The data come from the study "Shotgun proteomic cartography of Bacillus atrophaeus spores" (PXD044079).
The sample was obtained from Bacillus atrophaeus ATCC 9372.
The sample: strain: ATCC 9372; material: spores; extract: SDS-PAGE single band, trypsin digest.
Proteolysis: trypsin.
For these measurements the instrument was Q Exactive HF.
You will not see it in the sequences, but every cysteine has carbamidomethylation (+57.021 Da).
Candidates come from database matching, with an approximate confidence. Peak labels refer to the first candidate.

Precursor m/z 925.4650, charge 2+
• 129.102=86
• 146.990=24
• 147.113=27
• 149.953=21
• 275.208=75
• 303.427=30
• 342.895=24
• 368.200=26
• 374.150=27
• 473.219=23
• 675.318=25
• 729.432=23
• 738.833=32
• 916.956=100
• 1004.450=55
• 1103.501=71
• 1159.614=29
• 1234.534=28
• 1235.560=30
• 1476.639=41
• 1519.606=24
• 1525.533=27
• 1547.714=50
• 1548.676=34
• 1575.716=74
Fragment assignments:
129.102,y1-H2O
147.113,y1
275.208,y2
374.150,int(MNQ)
473.219,int(VMNQ)
675.318,b5
738.833,b12^2
916.956,parent-NH3^2
1004.450,b8
1103.501,b9
1234.534,b10
1476.639,b12
1547.714,a13
1575.716,b13
Proposed sequence: RQENFAEEVMNQVKK [0.99]
Intensity explained: 71%
Cleavages seen: 7 of 14
Order not shown by the fragments: R1-F5, A6-E8, N11-Q12